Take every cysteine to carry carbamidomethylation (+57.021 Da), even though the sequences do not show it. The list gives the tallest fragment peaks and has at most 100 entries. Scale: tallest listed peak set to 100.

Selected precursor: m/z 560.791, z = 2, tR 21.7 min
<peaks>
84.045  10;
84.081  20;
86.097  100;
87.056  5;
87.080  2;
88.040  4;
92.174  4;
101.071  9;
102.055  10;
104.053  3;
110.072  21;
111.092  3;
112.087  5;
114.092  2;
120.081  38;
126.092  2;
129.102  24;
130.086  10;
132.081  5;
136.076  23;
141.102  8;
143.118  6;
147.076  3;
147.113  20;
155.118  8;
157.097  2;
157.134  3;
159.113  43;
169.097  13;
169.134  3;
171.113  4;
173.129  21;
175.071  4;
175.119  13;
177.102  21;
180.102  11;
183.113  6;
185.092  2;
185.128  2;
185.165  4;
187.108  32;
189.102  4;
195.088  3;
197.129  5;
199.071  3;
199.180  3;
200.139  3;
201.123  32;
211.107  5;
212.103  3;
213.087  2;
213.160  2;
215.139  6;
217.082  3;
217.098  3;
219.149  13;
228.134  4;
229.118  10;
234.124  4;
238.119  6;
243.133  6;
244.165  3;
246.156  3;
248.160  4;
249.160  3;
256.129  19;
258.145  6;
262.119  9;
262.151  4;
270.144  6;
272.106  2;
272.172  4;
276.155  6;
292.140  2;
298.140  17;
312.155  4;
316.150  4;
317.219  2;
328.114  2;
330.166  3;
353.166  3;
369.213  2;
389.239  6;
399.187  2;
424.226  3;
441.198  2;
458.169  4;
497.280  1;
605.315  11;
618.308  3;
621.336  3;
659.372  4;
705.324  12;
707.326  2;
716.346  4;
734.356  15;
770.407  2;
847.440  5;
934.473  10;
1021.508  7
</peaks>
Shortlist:
1) VSSLESELQ(deam)K (prob. 0.99)
Formula: C47H81N11O20
Share of listed intensity explained: 45%
Backbone bonds with an ion: 8 of 9
Protein match: Cell wall lytic enzyme (VSAL_I1622, B6EMC4)
Protein positions: 46-55
Fragment matches:
m/z 84.05: imm. E-H2O
m/z 84.08: imm. K-NH3
m/z 86.10: imm. L/I
m/z 102.06: imm. E
m/z 129.10: y1-H2O
m/z 130.09: y1-NH3
m/z 147.11: y1
m/z 159.11: a2
m/z 169.10: b2-H2O
m/z 187.11: b2
m/z 256.13: b3-H2O
m/z 258.15: y2-H2O
m/z 276.16: y2
m/z 312.16: SLE-H2O internal
m/z 330.17: SLE internal
m/z 369.21: b4-H2O
m/z 389.24: y3
m/z 424.23: y7++
m/z 605.32: y5
m/z 716.35: y6-H2O
m/z 734.36: y6
m/z 847.44: y7
m/z 934.47: y8
m/z 1021.51: y9

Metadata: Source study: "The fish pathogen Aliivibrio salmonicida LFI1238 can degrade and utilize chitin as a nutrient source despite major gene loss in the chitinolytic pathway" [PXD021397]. Sampled organism(s): Aliivibrio salmonicida LFI1238. Digestion: trypsin. Mass spectrometer: Q Exactive. Fragmentation method: HCD.